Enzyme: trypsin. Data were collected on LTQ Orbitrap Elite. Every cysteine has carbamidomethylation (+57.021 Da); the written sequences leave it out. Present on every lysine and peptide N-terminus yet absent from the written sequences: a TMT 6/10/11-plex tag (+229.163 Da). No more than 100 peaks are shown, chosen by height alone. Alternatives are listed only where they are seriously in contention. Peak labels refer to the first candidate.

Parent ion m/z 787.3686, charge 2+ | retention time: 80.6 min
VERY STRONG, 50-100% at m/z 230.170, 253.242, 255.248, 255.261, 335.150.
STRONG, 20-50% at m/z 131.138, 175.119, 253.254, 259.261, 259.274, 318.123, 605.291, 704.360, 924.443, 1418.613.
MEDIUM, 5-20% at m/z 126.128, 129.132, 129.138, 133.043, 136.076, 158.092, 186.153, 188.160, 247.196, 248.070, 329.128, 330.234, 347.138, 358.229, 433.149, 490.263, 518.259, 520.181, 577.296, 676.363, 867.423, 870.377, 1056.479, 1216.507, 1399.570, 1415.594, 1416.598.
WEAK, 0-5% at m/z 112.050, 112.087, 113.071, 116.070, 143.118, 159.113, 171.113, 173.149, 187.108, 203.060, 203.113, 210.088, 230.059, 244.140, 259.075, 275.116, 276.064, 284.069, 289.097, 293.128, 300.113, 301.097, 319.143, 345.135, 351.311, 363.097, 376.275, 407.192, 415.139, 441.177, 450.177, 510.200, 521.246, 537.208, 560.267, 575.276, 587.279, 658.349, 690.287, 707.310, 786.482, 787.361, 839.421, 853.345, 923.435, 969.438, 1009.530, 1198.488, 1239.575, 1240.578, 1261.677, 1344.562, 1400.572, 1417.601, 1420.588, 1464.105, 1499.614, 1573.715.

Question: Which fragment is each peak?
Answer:
m/z 175.119: y1
m/z 335.150: y2
m/z 450.177: y3
m/z 537.208: y4
m/z 707.310: y6
m/z 870.377: y7
m/z 969.438: y8
m/z 1056.479: y9
m/z 1216.507: y10
m/z 358.229: b1
m/z 518.259: b2
m/z 605.291: b3
m/z 704.360: b4
m/z 867.423: b5
m/z 924.443: b6
m/z 158.092: y1-NH3
m/z 318.123: y2-NH3
m/z 433.149: y3-NH3
m/z 520.181: y4-NH3
m/z 690.287: y6-NH3
m/z 853.345: y7-NH3
m/z 1198.488: y10-H2O
m/z 587.279: b3-H2O
m/z 330.234: a1
m/z 490.263: a2
m/z 577.296: a3
m/z 676.363: a4
m/z 329.128: internal CSV-H2O
m/z 347.138: internal CSV
m/z 363.097: internal SDC
m/z 407.192: internal SVYG
m/z 510.200: internal CSVY
m/z 112.087: immonium R-NH3
m/z 133.043: immonium C(cam)
m/z 136.076: immonium Y
m/z 230.170: intact tag
m/z 126.128: reporter
m/z 129.132: reporter
m/z 129.138: reporter
m/z 131.138: reporter

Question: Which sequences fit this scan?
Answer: QCSVYGISDCR (99%)

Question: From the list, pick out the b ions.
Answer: b1, b2, b3, b4, b5 and b6.